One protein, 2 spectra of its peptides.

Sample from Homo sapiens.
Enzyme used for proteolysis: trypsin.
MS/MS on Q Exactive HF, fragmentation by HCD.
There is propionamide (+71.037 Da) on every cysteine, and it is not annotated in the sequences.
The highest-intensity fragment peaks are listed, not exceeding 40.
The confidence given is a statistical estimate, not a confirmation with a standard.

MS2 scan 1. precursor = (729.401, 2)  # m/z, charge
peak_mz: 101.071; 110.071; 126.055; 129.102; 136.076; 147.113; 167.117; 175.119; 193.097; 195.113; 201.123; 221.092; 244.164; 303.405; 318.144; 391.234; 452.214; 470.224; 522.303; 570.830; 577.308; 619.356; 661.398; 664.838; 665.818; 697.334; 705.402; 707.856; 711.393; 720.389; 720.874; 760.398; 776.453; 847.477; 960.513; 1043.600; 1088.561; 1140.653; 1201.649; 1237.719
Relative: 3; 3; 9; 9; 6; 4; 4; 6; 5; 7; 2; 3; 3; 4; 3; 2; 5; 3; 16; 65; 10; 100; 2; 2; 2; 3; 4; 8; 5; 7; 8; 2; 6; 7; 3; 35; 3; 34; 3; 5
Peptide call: GYPPPVAAKPTFGR (99%)
Assigned peaks: Y immonium = 136.08, int PP-CO = 167.12, y1 = 175.12, a2 = 193.10, int PP = 195.11, b2 = 221.09, b3 = 318.14, int PPPV = 391.23, y10^2+ = 522.30, y11^2+ = 570.83, y5 = 577.31, y12^2+ = 619.36, y6 = 705.40, precursor-H2O^2+ = 720.39, y8 = 847.48, y10 = 1043.60, y11 = 1140.65

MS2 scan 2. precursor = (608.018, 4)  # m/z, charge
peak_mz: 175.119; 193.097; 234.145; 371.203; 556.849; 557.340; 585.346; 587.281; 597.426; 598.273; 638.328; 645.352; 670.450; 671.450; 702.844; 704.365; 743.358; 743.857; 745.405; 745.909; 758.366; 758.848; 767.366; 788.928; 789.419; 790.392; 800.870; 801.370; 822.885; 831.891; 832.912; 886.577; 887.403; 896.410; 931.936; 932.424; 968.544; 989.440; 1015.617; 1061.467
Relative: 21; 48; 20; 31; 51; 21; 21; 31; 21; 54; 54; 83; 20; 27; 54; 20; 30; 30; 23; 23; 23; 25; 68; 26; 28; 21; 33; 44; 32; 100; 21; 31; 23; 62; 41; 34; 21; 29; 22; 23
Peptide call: GSYGSDAEEEEYRQQLSEHSK (99%)
Assigned peaks: y2 = 234.15, y3 = 371.20, y5 = 587.28, y10^2+ = 638.33, y11^2+ = 702.84, y12-H2O^2+ = 758.37, y12-NH3^2+ = 758.85, y12^2+ = 767.37, y13-H2O^2+ = 822.89, y13^2+ = 831.89, y14-H2O^2+ = 887.40, y14^2+ = 896.41, y15^2+ = 931.94, y16^2+ = 989.44, y18^2+ = 1061.47

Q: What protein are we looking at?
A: Tight junction protein 2 (TJP2, Q9UDY2).

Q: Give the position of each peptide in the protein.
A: GYPPPVAAKPTFGR (1034-1047), GSYGSDAEEEEYRQQLSEHSK (1155-1175).

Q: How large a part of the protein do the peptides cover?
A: They cover 35 of 1190 residues (3%).